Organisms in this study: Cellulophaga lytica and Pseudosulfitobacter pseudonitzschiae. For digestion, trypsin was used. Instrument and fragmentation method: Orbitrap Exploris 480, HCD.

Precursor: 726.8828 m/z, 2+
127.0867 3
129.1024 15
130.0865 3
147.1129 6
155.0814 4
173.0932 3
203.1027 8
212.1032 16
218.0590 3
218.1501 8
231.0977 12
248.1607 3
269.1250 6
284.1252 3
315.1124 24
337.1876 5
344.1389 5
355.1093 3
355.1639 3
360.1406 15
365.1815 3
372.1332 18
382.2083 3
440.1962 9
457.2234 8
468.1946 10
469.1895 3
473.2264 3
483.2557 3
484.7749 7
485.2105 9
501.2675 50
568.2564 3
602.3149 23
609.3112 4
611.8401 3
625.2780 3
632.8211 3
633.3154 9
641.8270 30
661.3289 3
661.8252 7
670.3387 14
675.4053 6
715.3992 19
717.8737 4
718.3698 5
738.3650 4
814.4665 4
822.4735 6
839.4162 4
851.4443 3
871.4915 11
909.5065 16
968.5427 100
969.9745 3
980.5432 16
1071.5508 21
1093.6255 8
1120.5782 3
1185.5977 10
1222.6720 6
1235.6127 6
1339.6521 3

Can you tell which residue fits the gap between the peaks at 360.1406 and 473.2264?
Observed 113.0858, residue mass 113.0841, matched to leucine or isoleucine (L/I).

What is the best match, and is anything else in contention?
TEELASFGEKITK
Certainty: very high

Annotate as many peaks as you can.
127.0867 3 n/a
129.1024 15 y1-H2O
130.0865 3 y1-NH3
147.1129 6 y1
155.0814 4 n/a
173.0932 3 n/a
203.1027 8 a2
212.1032 16 n/a
218.0590 3 n/a
218.1501 8 n/a
231.0977 12 b2
248.1607 3 y2
269.1250 6 n/a
284.1252 3 n/a
315.1124 24 n/a
337.1876 5 n/a
344.1389 5 n/a
355.1093 3 n/a
355.1639 3 n/a
360.1406 15 b3
365.1815 3 n/a
372.1332 18 n/a
382.2083 3 n/a
440.1962 9 n/a
457.2234 8 n/a
468.1946 10 n/a
469.1895 3 n/a
473.2264 3 b4
483.2557 3 n/a
484.7749 7 n/a
485.2105 9 n/a
501.2675 50 n/a
568.2564 3 n/a
602.3149 23 n/a
609.3112 4 n/a
611.8401 3 y11^2
625.2780 3 n/a
632.8211 3 n/a
633.3154 9 n/a
641.8270 30 n/a
661.3289 3 n/a
661.8252 7 n/a
670.3387 14 n/a
675.4053 6 y6
715.3992 19 n/a
717.8737 4 prec-H2O^2
718.3698 5 prec-NH3^2
738.3650 4 n/a
814.4665 4 n/a
822.4735 6 y7
839.4162 4 n/a
851.4443 3 n/a
871.4915 11 n/a
909.5065 16 y8
968.5427 100 n/a
969.9745 3 n/a
980.5432 16 y9
1071.5508 21 n/a
1093.6255 8 y10
1120.5782 3 n/a
1185.5977 10 n/a
1222.6720 6 y11
1235.6127 6 n/a
1339.6521 3 n/a

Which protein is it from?
Branched-chain amino acid aminotransferase (Celly_0336, F0RHR2, Cellulophaga lytica), residues 33 to 45.